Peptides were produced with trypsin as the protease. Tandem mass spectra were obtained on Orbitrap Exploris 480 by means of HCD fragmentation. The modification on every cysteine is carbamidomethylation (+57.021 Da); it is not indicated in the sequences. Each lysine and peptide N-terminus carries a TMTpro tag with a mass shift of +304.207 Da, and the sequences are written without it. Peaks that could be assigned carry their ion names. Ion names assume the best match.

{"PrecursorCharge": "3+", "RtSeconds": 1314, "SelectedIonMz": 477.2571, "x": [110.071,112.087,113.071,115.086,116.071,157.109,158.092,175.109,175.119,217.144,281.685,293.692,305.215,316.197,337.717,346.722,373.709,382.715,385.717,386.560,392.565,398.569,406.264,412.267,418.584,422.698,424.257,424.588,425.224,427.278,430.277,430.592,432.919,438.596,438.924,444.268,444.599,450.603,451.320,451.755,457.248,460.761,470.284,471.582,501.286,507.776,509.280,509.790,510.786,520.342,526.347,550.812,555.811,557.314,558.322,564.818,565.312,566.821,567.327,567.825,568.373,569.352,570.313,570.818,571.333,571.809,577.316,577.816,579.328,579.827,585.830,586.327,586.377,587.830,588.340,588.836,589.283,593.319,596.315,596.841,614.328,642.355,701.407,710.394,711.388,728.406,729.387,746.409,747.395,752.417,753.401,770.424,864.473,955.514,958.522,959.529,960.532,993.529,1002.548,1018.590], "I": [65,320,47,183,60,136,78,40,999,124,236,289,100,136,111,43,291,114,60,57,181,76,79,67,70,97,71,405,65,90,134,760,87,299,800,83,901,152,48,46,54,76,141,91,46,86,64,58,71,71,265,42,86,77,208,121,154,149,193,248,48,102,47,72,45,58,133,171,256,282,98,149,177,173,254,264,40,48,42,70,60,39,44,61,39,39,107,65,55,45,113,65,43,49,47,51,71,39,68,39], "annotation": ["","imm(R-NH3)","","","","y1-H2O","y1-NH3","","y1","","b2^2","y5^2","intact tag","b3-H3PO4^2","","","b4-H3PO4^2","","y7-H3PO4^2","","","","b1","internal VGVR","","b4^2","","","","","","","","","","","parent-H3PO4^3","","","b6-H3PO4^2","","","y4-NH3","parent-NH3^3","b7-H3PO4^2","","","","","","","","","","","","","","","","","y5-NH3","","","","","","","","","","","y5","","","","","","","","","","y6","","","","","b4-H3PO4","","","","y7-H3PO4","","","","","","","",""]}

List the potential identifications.
1. TRS(+79.97)DVGVRR | 0.99

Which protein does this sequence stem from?
Ras association domain-containing protein 2 (RASSF2, P50749), residues 143 to 151.